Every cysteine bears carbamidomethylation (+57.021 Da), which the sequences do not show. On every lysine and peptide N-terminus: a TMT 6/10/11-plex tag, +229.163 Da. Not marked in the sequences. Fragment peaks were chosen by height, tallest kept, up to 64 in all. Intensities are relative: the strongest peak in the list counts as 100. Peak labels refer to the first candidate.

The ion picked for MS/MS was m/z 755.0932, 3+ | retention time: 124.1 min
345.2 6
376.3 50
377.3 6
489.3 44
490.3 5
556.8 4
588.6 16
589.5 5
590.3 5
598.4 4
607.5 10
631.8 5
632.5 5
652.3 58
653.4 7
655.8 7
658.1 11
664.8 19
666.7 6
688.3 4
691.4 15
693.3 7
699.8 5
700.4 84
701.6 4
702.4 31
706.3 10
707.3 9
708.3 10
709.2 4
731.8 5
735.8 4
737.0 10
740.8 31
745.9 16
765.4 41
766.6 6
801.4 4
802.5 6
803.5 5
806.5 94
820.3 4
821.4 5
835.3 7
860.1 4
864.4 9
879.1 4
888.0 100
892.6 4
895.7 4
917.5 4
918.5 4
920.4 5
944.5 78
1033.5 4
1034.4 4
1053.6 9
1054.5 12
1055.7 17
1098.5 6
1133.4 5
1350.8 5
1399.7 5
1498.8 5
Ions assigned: y1 +K 376.3, y2 +I 489.3, y3 +Y 652.3, y4 +I 765.4, y5 +V 864.4, b4 706.3, b5 +E 835.3, b6 +G 892.6, b7 +Y 1055.7, b8++ +G 556.8, b9++ +T 607.5, b10++ +D 664.8, b11 +A 1399.7, b11++ 700.4, b12 +V 1498.8, b13++ +I 806.5, b14++ +Y 888.0, b15++ +I 944.5, y6-H2O 917.5, y6-NH3 918.5, y7-NH3 1033.5, b4-H2O 688.3, b9-H2O++ 598.4, b10-H2O++ 655.8, b11-H2O++ 691.4, b12-H2O++ 740.8, y1 isotope 377.3, y2 isotope 490.3, y3 isotope 653.4, y4 isotope 766.6
Peptide call: LYSLEGYGTDAVIYIK [0.99]
Modifications: only the fixed ones
Formula: C101[13C]8H169N19[15N]2O30
Intensity explained: 75%
Species: Mus musculus
Measured neutral mass: 2262.258 Da

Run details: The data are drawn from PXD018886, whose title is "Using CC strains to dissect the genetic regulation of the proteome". The sample was taken from Mus musculus. Experimental condition: material: liver; strain: Collaborative Cross inbred strains (mixed); mixed: 10 Collaborative Cross mice of both sexes plus pooled reference channel. The peptides come from proteins digested with trypsin. Spectra were recorded on Orbitrap Fusion Lumos using CID fragmentation. Expect fragment mass errors of up to 0.5 m/z.